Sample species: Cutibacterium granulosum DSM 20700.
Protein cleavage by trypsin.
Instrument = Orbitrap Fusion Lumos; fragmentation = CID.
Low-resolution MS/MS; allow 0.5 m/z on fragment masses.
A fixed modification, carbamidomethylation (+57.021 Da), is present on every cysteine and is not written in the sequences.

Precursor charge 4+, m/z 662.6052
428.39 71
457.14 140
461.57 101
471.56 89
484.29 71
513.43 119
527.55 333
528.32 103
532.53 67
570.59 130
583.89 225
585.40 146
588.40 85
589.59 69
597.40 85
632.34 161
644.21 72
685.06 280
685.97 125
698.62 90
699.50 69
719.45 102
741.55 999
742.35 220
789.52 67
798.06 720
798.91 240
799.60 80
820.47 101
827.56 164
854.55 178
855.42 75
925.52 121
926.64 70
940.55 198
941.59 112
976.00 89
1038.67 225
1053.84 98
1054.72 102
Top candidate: KSQAGILELLLINHPLDCPICDK (90%)
Modified residues: only the fixed ones | Chemical formula: C116H195N31O35S2 | Precursor mass error: +1.6 ppm | Matched intensity: 59% | Species: Cutibacterium granulosum | Order not shown by the fragments: K1-I6, N13-C18, P19-K23
Ions assigned:
457.14: y11+++
527.55: b10++
532.53: y13+++
583.89: b11++
585.40: b6
632.34: y5
685.06: y11++
698.62: b7
741.55: y12++
798.06: y13++
827.56: b8
854.55: y14++
940.55: b9
941.59: b9 iso1
1053.84: b10